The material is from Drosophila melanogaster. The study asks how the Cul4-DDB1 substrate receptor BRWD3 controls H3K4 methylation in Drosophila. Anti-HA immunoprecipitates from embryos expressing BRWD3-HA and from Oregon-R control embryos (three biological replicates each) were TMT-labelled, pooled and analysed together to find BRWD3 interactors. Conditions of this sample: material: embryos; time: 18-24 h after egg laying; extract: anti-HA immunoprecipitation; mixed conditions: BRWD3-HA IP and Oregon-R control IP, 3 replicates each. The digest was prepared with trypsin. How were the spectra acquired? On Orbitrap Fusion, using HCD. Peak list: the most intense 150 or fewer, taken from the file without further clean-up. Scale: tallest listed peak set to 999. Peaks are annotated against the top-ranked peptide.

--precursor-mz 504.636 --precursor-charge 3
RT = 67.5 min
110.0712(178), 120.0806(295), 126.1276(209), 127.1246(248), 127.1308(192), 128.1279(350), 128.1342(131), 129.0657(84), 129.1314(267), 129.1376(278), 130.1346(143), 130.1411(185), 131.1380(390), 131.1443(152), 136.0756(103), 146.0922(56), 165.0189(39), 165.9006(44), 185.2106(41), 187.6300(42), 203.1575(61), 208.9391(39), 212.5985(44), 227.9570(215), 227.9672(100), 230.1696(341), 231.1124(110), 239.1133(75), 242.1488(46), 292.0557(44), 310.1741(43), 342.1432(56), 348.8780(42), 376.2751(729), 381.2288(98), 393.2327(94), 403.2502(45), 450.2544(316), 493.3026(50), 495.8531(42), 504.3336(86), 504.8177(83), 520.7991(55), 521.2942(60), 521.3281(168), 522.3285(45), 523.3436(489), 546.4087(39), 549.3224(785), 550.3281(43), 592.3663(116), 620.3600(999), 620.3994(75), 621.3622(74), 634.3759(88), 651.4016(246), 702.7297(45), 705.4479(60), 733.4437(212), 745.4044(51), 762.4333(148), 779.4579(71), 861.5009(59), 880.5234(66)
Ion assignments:
376.2751,y1 +K(tmt)
523.3436,y2 +F
651.4016,y3 +Q
779.4579,y4 +Q
393.2327,b1 +(tmt)-Y
450.2544,b2 +G
549.3224,b3 +V
620.3600,b4 +A
733.4437,b5 +I
861.5009,b6 +Q
634.3759,y3-NH3
762.4333,y4-NH3
521.3281,a3
592.3663,a4
705.4479,a5
242.1488,int IQ
120.0806,F immonium
136.0756,Y immonium
230.1696,intact tag
126.1276,tag reporter
127.1246,tag reporter
127.1308,tag reporter
128.1279,tag reporter
128.1342,tag reporter
129.1314,tag reporter
129.1376,tag reporter
130.1346,tag reporter
130.1411,tag reporter
131.1380,tag reporter
131.1443,tag reporter
522.3285,a3 iso1
550.3281,b3 iso1
621.3622,b4 iso1
Top hit: (tmt)-YGVAIQQFK(tmt)
Conf.: 99%
Runners-up: none found
Modified residues: a TMT 6/10/11-plex tag on the N-terminus and a TMT 6/10/11-plex tag on K9
Monoisotopic mass: 1510.8913 Da
Explained intensity: 79%
Bond coverage: 8 of 8
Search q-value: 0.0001
Protein match: Succinate--CoA ligase [GDP-forming] subunit beta, mitochondrial (ScsbetaG, Q9V470)
Protein positions: 37-45
Precursor neutral mass: 1510.886 Da